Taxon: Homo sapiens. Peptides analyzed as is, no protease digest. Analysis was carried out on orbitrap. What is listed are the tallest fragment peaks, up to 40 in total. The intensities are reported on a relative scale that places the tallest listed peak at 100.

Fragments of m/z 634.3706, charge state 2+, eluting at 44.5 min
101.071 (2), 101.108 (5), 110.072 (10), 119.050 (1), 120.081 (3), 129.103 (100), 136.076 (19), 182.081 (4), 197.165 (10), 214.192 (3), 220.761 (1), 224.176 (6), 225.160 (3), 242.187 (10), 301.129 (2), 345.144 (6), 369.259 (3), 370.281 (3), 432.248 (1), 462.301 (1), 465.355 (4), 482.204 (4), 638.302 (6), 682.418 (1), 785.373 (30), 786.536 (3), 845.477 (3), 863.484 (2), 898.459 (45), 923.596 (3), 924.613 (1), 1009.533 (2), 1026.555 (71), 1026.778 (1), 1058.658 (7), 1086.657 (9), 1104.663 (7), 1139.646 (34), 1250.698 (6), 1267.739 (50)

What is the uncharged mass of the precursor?
1266.727 Da, the result of (m/z minus 1.00728) times 2.

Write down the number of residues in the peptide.
9 residues in total.

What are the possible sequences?
KLKLFRHYY [0.99]

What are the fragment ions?
1026.555  y7
1267.739  precursor
898.459  y6
1139.646  y8
785.373  y5
136.076  imm Y
242.187  b2
110.072  imm H
1086.657  b8
1058.658  a8
224.176  b2-H2O
638.302  y4
345.144  y2
101.108  a1
182.081  y1
482.204  y3
465.355  b4-H2O
370.281  b3
120.081  imm F
786.536  b6
923.596  b7
225.160  b2-NH3
214.192  a2
1009.533  y7-NH3
301.129  int HY
462.301  b7++

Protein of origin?
Protein GPR107 (GPR107, Q5VW38), residues 490 to 498 (other genes whose proteins hold it: 1).

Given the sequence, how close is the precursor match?
Calculated m/z 634.3691 implies an error of +2.3 ppm.